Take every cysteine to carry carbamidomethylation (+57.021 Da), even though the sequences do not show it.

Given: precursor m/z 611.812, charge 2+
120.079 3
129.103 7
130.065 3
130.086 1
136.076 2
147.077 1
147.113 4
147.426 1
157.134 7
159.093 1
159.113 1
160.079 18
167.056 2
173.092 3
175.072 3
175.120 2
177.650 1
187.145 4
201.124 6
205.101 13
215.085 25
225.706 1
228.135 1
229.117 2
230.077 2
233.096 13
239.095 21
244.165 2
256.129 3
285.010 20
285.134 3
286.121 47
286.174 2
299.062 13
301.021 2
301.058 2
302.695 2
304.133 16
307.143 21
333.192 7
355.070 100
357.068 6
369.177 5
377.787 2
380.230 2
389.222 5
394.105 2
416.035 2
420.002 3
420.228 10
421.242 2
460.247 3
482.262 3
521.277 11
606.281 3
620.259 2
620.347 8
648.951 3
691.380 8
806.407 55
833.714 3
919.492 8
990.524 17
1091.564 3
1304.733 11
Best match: MTAIN[+0.9840]AVTICK
Estimated probability: 99%
Lower-ranked matches: none found
Molecular formula: C51H91N13O17S2 | Theoretical neutral mass: 1221.6097 Da | Cleavages seen: 10 of 10 | Protein match: P-type sodium-transporting ATPase4 (ATP4, A0A143ZZK9) | Protein positions: 461-471 | Taxon: Plasmodium falciparum | Neutral mass: 1221.609 Da | Order taken from the database: none
Annotation:
m/z 129.103: y1-H2O+
m/z 130.086: y1-NH3+
m/z 147.113: y1+
m/z 173.092: internal TA
m/z 201.124: internal VT
m/z 205.101: a2+
m/z 215.085: b2-H2O+
m/z 229.117: internal IN[+0.9840]
m/z 233.096: b2+
m/z 286.121: b3-H2O+
m/z 286.174: internal TAI
m/z 304.133: b3+
m/z 307.143: y2+
m/z 420.228: y3+
m/z 460.247: y8++
m/z 521.277: y4+
m/z 620.347: y5+
m/z 691.380: y6+
m/z 806.407: y7+
m/z 919.492: y8+
m/z 990.524: y9+
m/z 1091.564: y10+

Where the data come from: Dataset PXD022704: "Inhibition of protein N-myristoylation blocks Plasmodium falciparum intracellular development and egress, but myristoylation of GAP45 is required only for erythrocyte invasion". The biological source of the sample is Plasmodium falciparum 3D7. The sample: strain: 3D7; material: schizont-stage parasites (saponin-lysed infected erythrocytes); treatment: vehicle (DMSO); time: 11 hours labelling, 34 to 45 hours post-invasion; medium: RPMI 1640 with Albumax II; extract: YnMyr-labelled proteins, neutravidin enriched. The protease used was trypsin. The mass spectrometer was Q Exactive.